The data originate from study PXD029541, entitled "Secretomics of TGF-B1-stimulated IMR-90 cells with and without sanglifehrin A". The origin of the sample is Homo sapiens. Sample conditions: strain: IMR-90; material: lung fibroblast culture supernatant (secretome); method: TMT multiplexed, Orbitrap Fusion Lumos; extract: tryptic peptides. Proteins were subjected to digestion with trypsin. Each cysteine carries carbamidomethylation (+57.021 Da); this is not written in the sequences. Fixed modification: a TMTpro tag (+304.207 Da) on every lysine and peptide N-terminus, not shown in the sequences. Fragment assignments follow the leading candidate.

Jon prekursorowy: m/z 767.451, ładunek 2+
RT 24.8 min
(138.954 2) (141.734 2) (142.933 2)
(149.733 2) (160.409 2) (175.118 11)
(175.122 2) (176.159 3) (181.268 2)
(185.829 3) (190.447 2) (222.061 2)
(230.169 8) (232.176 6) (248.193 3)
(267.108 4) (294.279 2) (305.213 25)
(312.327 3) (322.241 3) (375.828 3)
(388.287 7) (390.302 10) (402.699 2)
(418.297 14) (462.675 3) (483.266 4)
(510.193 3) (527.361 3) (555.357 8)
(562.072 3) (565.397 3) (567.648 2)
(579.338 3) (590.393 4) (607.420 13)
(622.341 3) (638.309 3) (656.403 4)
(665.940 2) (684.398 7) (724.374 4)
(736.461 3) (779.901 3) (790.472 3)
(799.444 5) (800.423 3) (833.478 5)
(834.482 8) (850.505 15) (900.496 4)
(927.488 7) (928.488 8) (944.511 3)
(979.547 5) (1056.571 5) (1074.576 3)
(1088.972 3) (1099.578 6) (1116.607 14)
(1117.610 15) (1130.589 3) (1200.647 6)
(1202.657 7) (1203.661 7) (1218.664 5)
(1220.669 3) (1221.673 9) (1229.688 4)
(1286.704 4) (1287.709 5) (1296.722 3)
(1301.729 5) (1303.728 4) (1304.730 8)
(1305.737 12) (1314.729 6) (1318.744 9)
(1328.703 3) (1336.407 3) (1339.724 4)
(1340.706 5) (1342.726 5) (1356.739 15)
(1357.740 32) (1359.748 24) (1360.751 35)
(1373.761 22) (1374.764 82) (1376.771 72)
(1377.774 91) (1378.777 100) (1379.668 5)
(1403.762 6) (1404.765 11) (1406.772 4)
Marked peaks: whole tag at 305.213, y4 at 850.505, y6 13C at 1117.610, y6 at 1116.607, b1 at 418.297, y2 at 607.420, y1 at 175.118, a1 at 390.302, b2 at 555.357, b5 13C at 928.488, b3 at 684.398, b5 at 927.488, y6-NH3 at 1099.578, y4-NH3 at 833.478, y5 at 979.547, y2-NH3 at 590.393, a3 at 656.403, y3 at 736.461, a2 at 527.361
Peptide matches:
* IHENEKR, probable
Elemental formula: C54[13C]14H114N16[15N]4O19
Calculated mass: 1532.8920 Da
Cleavages seen: 6 of 6
Protein: SPARC (SPARC, P09486)
Position in protein: 199-205
Neutral mass: 1532.887 Da
Order not shown by the fragments: none